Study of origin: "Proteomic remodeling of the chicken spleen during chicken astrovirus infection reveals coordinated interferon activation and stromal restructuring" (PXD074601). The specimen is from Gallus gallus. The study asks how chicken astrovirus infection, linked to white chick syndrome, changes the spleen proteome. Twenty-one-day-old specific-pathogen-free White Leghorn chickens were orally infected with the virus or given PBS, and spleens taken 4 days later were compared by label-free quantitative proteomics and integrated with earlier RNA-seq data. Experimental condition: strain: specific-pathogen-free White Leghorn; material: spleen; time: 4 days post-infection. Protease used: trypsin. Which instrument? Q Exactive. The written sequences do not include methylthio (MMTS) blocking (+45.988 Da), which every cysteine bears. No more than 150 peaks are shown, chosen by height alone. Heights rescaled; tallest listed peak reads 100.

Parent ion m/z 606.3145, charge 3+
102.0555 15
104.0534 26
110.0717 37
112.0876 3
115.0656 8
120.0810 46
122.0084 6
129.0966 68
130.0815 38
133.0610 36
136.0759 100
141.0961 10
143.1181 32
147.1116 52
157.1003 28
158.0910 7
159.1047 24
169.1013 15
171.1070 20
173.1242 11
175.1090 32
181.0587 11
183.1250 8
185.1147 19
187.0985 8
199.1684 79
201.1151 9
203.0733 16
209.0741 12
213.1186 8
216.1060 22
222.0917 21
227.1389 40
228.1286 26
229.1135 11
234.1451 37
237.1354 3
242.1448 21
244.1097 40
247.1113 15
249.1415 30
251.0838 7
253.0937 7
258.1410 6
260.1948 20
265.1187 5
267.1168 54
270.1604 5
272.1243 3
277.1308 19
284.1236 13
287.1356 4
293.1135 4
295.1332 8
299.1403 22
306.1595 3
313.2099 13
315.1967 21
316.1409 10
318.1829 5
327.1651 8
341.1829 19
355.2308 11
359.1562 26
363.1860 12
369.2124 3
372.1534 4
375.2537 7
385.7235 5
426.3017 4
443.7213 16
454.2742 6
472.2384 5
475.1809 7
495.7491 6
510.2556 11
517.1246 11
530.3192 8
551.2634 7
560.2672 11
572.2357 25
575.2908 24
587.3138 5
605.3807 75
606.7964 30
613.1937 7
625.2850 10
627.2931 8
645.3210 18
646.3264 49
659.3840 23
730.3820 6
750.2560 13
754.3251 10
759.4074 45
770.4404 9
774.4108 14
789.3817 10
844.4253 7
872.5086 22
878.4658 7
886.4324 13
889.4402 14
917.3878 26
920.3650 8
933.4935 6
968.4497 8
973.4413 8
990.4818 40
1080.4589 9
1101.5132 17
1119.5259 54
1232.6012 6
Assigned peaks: 147.1116 = y1 +K; 659.3840 = y5; 774.4108 = y6 +D; 889.4402 = y7 +D; 990.4818 = y8 +T; 495.7491 = y8^2; 1119.5259 = y9 +E; 560.2672 = y9^2; 1232.6012 = y10 +I; 645.3210 = y11^2 +G; 1101.5132 = y9-18; 551.2634 = y9-18^2; 102.0555 = Imm-E; 112.0876 = Imm-R-17
Proposed sequence: ILDSVGIETDDERLNK (90%)
Calculated monoisotopic mass: 1815.9214 Da
Precursor mass error: +0.1 ppm
Backbone bonds with an ion: 8 of 15
From protein: Large ribosomal subunit protein P2 (RPLP2, A0A1D5PMT8)
Residues: 26-41
Taxon: Gallus gallus
Precursor neutral mass: 1815.922 Da
Order not shown by the fragments: I1-V5, E12-N15